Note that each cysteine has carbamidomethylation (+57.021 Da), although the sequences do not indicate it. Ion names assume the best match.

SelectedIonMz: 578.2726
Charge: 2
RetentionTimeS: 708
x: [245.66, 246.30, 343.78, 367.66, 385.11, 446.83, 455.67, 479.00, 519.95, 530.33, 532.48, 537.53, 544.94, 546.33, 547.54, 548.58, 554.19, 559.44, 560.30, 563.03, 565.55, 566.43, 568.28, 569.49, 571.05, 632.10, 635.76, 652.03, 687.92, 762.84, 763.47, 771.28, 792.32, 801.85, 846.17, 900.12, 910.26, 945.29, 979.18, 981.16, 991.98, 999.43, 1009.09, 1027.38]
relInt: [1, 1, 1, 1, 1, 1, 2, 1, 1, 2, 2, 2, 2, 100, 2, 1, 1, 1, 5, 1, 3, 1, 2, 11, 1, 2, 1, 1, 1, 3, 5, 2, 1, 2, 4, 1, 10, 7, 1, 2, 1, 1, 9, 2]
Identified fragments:
mz,ion
544.94,b4
910.26,b7
1009.09,b8
Peptide call: RVECSMM[Oxidation]VK, good; alternatively RVECSM[Oxidation]MVK, speculative
Same sequence; the site is what is uncertain.
Share of listed intensity explained: 10%
Backbone bonds with an ion: 3 of 8
Organism: Trichococcus patagoniensis
Neutral mass: 1154.531 Da
Order not shown by the fragments: R1-C4, S5-M7

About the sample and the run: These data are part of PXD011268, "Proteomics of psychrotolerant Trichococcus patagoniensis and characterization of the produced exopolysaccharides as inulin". This sample is of Trichococcus patagoniensis origin. The sample: strain: DSM 18806T; material: cells; treatment: growth at 30 °C; extract: French press lysate, in-gel tryptic digest; fraction: gel slice b. Proteins were cut into peptides with trypsin. Instrument: LTQ Orbitrap (fragmentation by CID). Fragments were measured at unit resolution, so match them within 0.5 m/z.